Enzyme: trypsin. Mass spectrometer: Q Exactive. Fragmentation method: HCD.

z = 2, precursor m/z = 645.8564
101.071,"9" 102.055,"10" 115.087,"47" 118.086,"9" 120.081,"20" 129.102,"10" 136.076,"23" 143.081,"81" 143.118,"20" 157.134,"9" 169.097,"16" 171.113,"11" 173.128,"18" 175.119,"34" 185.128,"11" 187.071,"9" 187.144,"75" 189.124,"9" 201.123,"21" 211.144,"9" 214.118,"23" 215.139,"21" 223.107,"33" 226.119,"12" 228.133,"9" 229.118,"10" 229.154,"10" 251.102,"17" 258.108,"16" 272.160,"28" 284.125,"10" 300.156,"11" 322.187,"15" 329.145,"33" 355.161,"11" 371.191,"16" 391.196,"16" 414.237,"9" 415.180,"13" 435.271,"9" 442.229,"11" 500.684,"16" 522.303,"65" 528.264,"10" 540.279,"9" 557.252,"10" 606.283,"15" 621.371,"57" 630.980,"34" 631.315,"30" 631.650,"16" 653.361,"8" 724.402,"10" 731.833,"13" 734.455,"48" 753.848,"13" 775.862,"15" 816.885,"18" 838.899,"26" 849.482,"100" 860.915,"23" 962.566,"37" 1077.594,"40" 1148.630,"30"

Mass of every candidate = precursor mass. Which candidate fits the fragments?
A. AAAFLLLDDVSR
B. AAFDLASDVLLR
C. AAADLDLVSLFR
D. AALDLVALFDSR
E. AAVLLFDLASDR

C
Ion types: b and y; matched: 5 for A, 3 for B, 15 for C, 4 for D and 3 for E.

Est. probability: 99%
What each peak is: {"849.482": "y7", "143.081": "b2", "522.303": "y4", "621.371": "y5", "734.455": "y6", "115.087": "a2", "1077.594": "y9", "962.566": "y8", "175.119": "y1", "329.145": "b4", "1148.630": "y10", "214.118": "b3", "201.123": "internal SL", "120.081": "immonium F", "173.128": "internal SL-CO", "371.191": "internal AADL", "258.108": "internal AAD", "322.187": "y2", "415.180": "internal ADLD", "442.229": "b5", "300.156": "internal ADL", "229.118": "internal DL", "557.252": "b6", "435.271": "y3", "414.237": "a5", "187.071": "internal AD"}